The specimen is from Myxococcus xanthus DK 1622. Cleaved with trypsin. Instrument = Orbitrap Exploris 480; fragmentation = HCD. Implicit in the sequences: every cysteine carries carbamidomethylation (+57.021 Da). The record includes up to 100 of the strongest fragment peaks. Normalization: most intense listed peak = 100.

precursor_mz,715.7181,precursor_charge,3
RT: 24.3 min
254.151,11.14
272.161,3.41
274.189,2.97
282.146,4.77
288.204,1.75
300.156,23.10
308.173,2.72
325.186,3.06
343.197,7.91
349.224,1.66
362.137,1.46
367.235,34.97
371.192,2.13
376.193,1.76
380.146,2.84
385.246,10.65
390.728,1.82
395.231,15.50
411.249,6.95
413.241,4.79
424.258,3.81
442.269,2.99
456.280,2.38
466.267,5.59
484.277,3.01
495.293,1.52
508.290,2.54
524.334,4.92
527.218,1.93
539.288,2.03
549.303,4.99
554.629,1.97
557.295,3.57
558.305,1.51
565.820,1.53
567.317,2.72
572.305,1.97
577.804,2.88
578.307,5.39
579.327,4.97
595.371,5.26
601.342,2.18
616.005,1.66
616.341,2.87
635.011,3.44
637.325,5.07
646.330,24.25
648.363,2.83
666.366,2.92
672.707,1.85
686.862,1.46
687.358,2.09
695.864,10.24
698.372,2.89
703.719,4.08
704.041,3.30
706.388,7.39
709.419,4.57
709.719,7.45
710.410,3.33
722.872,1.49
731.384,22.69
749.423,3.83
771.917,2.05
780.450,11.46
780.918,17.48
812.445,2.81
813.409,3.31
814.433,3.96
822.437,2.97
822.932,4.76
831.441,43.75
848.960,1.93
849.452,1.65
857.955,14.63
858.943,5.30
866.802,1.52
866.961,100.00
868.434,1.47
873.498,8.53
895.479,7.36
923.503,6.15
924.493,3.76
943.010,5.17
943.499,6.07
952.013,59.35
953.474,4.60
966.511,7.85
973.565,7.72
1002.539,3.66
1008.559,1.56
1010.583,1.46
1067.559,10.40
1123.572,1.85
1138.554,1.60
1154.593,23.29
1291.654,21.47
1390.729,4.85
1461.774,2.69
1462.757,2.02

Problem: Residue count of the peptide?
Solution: Its length is 21 residues.

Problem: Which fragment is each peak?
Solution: 272.161 a3+, 274.189 y2+, 282.146 b3-H2O+, 300.156 b3+, 308.173 internal AVH, 343.197 internal GIAT, 385.246 a4+, 390.728 y7++, 395.231 b4-H2O+, 411.249 y3+, 413.241 b4+, 456.280 a5+, 466.267 b5-H2O+, 484.277 b5+, 524.334 y4+, 567.317 b6-H2O+, 577.804 y11++, 595.371 y5+, 616.005 y18+++, 616.341 y18+++ isotope, 635.011 y19+++, 637.325 y12-H2O++, 646.330 y12++, 672.707 y20+++, 686.862 y13-H2O++, 687.358 y13-NH3++, 695.864 y13++, 709.419 y6+, 709.719 parent-H2O+++, 722.872 y14-NH3++, 731.384 y14++, 771.917 y15-H2O++, 780.450 y7+, 780.918 y15++, 822.437 y16-H2O++, 822.932 y16-NH3++, 831.441 y16++, 857.955 y17-H2O++, 858.943 b18-H2O++, 866.961 y17++, 895.479 y8+, 923.503 y18++, 943.010 y19-H2O++, 943.499 y19-NH3++, 952.013 y19++, 966.511 y9+, 1008.559 y20++, 1067.559 y10+, 1154.593 y11+, 1291.654 y12+, 1390.729 y13+, 1461.774 y14+

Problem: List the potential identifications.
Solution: ELGIATVAVHSTADANALHVR [high]